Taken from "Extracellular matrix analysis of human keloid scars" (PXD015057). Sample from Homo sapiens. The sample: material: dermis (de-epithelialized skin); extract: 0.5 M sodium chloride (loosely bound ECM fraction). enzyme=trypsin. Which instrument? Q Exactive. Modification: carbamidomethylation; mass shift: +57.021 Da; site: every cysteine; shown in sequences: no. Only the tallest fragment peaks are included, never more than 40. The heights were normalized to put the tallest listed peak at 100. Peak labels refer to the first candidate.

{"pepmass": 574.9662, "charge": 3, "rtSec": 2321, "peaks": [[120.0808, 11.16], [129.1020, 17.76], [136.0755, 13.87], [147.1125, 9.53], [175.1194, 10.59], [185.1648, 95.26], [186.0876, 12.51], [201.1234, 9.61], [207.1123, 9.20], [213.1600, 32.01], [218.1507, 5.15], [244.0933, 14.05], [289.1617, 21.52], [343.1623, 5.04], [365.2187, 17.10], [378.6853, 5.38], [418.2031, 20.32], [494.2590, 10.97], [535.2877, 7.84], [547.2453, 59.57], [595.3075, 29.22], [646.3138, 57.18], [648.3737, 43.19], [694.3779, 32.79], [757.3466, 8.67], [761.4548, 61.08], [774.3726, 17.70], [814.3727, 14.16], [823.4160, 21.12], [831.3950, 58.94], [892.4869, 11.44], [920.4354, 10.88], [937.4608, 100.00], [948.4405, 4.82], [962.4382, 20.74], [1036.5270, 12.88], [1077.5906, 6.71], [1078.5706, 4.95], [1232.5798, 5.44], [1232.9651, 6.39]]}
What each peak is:
175.1194: y1 +R
289.1617: y2 +N
418.2031: y3 +E
547.2453: y4 +E
646.3138: y5 +V
774.3726: y6 +Q
831.3950: y7 +G
962.4382: y8 +M
535.2877: b5
648.3737: b6 +L
761.4548: b7 +L
892.4869: b8 +M
1077.5906: b10 +GQ
757.3466: y6-17
378.6853: y6-18^2
814.3727: y7-17
186.0876: internal-GQ
244.0933: internal-EN
136.0755: Imm-Y
Match: KGVSYLLMGQVEENR (99%)
Theoretical neutral mass: 1721.8771 Da
Precursor error: -0.2 ppm
Intensity explained: 51%
Bond coverage: 10 of 14
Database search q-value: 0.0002
Precursor neutral mass: 1721.877 Da
Residues whose order the peaks leave open: K1-Y5